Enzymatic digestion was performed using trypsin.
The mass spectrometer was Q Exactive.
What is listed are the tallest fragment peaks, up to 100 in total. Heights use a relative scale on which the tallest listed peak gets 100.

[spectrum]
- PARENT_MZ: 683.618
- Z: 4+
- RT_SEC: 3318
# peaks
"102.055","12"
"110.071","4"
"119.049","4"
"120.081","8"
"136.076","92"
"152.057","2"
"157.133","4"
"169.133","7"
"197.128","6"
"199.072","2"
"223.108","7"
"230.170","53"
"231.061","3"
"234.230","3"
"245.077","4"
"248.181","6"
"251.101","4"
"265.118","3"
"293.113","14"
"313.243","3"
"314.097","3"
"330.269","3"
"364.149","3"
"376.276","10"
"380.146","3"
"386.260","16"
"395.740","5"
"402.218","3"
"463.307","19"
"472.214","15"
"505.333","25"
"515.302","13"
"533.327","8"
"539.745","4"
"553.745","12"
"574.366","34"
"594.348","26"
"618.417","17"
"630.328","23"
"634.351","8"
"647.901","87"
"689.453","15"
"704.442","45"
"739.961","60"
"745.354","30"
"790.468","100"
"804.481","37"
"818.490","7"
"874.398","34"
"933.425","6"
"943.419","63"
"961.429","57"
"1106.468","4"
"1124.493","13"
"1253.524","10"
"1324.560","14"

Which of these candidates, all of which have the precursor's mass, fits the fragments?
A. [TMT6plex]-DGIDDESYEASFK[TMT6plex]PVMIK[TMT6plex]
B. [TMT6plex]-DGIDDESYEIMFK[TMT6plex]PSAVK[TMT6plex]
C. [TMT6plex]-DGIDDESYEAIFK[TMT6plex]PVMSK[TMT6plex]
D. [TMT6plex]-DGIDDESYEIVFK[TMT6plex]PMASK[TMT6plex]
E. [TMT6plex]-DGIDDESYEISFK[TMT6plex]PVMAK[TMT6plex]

The answer is C. The number of matched b and y ions is 13 for A, 11 for B, 19 for C, 12 for D and 11 for E.

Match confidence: secure, 99%
Peaks accounted for: 102.055 is imm(E) | 120.081 is imm(F) | 136.076 is imm(Y) | 169.133 is int. PV-CO | 197.128 is int. PV | 223.108 is int. SY-CO | 230.170 is cleaved tag | 231.061 is int. DD | 245.077 is int. DE | 251.101 is int. SY | 265.118 is int. YE-CO | 293.113 is int. YE | 364.149 is int. YEA | 376.276 is y1 | 380.146 is int. ESY | 395.740 is y5^2 | 402.218 is b2 | 463.307 is y2 | 505.333 is int. FK[TMT6plex] | 515.302 is b3 | 574.366 is y6^2 | 594.348 is y3 | 618.417 is int. IFK[TMT6plex] | 630.328 is b4 | 647.901 is y7^2 | 689.453 is int. AIFK[TMT6plex] | 704.442 is y8^2 | 739.961 is y9^2 | 745.354 is b5 | 790.468 is y5 | 804.481 is y10^2 | 874.398 is b6 | 943.419 is b7-H2O | 961.429 is b7 | 1124.493 is b8 | 1253.524 is b9 | 1324.560 is b10